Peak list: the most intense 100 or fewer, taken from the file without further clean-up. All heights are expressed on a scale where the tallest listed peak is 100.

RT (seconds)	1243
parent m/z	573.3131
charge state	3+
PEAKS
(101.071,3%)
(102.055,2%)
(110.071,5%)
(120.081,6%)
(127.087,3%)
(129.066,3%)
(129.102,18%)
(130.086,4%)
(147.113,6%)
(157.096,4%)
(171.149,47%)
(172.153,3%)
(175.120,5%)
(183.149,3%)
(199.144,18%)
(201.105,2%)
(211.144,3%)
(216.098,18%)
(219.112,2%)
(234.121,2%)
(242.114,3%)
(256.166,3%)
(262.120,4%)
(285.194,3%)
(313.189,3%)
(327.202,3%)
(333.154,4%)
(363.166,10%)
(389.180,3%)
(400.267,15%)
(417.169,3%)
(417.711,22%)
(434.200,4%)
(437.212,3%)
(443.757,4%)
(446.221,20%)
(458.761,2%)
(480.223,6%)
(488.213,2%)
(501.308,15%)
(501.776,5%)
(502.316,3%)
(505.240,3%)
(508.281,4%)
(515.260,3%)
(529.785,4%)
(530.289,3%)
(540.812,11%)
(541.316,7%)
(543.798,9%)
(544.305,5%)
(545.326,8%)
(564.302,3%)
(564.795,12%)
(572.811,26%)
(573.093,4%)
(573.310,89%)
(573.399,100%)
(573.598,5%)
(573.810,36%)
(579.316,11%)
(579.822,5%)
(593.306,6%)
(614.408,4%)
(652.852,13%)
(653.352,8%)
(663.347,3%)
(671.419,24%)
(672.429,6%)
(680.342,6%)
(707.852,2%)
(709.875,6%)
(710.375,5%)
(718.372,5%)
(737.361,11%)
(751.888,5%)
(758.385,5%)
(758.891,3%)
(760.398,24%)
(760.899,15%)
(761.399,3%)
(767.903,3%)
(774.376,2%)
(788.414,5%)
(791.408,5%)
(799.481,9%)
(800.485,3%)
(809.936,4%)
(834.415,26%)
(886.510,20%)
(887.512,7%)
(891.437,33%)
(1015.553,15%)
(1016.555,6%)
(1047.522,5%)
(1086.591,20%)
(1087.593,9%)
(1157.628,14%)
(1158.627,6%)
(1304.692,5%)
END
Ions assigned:
| m/z | ion |
|---|---|
| 147.113 | y1 +K |
| 400.267 | y3 +PR |
| 671.419 | y6 +GIT |
| 799.481 | y7 +Q |
| 886.510 | y8 +S |
| 443.757 | y8(2+) |
| 1015.553 | y9 +E |
| 508.281 | y9(2+) |
| 1086.591 | y10 +A |
| 543.798 | y10(2+) |
| 1157.628 | y11 +A |
| 579.316 | y11(2+) |
| 1304.692 | y12 +F |
| 652.852 | y12(2+) |
| 709.875 | y13(2+) +N |
| 760.398 | y14(2+) +T |
| 809.936 | y15(2+) +V |
| 199.144 | b2 +VV |
| 1047.522 | b10 |
| 129.102 | y1-18 |
| 130.086 | y1-17 |
| 751.888 | y14-17(2+) |
| 171.149 | a2 |
| 573.310 | prec(3+) |
| 216.098 | int. TN |
| 219.112 | int. FA |
| 234.121 | int. NF-28 |
| 262.120 | int. NF |
| 333.154 | int. NFA |
| 363.166 | int. TNF |
| 434.200 | int. TNFA |
| 101.071 | imm(Q) |
| 102.055 | imm(E) |
| 120.081 | imm(F) |
| 172.153 | a2 iso1 |
| 579.822 | y11(2+) iso1 |
| 653.352 | y12(2+) iso1 |
| 672.429 | y6 iso1 |
| 710.375 | y13(2+) iso1 |
| 760.899 | y14(2+) iso1 |
| 761.399 | y14(2+) iso2 |
| 800.485 | y7 iso1 |
| 887.512 | y8 iso1 |
| 1016.555 | y9 iso1 |
| 1087.593 | y10 iso1 |
| 1158.627 | y11 iso1 |
First choice: VVTNFAAESQGITPRK
Confidence: 99%
PTMs: none | Formula: C75H124N22O24 | Mass error: +0.9 ppm | Matched intensity: 52% | Bonds covered: 12 of 15 | Organism: Akkermansia muciniphila
Looks chimeric with: VGVGPGSICTTR/2 at m/z 573.80, with b2 157.096, y1 175.120, b3 256.166, b4 313.189, y4 480.223, y5 593.306, y6 680.342, y7 737.361, y8 834.415, y9 891.437

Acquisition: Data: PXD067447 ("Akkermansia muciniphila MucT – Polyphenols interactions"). Sample source (organism): Akkermansia muciniphila ATCC BAA-835. The peptides result from digestion with trypsin. Data were collected with HCD fragmentation on Orbitrap Exploris 480.